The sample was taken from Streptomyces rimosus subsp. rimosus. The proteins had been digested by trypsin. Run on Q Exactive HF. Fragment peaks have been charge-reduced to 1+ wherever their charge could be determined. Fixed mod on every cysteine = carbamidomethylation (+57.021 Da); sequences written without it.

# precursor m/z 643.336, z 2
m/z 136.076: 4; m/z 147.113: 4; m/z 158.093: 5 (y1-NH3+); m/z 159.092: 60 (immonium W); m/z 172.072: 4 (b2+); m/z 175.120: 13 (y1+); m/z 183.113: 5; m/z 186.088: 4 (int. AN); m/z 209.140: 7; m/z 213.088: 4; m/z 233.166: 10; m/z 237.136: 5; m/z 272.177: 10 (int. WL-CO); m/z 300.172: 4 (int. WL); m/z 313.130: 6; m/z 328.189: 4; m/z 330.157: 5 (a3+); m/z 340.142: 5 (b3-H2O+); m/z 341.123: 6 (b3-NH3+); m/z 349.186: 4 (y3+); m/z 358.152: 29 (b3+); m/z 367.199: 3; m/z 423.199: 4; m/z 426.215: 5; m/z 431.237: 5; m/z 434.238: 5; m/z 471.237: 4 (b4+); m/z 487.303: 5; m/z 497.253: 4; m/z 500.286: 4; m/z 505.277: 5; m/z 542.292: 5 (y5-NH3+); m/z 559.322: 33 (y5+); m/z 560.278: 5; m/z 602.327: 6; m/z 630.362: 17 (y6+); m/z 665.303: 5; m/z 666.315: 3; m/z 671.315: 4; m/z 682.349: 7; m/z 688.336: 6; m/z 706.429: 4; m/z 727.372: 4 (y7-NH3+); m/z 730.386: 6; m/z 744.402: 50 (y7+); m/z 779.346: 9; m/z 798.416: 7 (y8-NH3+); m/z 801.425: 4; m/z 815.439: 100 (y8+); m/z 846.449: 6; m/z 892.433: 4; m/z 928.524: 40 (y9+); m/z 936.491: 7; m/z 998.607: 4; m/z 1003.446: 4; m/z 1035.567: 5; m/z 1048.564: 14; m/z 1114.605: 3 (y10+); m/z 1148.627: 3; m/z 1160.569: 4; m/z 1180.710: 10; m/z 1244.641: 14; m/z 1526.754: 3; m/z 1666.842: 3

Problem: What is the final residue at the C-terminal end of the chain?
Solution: The residue is arginine (R).

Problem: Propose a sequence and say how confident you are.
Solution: GNWLANAPLSSR, 99%